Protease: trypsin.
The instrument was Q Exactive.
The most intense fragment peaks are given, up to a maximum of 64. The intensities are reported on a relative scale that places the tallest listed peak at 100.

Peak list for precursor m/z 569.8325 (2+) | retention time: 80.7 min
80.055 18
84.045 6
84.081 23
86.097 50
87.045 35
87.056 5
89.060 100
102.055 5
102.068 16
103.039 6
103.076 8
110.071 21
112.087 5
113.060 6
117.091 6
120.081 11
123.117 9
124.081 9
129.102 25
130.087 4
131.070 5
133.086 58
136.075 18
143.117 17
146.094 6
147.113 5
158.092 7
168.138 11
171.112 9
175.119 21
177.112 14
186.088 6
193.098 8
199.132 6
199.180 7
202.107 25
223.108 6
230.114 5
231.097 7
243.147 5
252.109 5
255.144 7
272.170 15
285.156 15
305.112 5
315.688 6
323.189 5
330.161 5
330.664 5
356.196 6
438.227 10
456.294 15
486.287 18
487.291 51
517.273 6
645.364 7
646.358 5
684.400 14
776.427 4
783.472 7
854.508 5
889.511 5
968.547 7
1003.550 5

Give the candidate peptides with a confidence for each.
AVNAVLDLAPR (very high)

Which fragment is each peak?
86.097 -> imm(L/I) | 87.056 -> imm(N) | 112.087 -> imm(R-NH3) | 143.117 -> a2 | 158.092 -> y1-NH3 | 171.112 -> b2 | 175.119 -> y1 | 255.144 -> y2-NH3 | 272.170 -> y2 | 285.156 -> b3 | 356.196 -> b4 | 438.227 -> b5-NH3 | 456.294 -> y4 | 684.400 -> y6 | 783.472 -> y7 | 854.508 -> y8 | 968.547 -> y9

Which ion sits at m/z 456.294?
Ion: y4. m/z: 456.294. Corresponds to the last 4 residues (LAPR), charge 1+.

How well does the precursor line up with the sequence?
From the calculated m/z, 569.8326, an error of -0.1 ppm follows.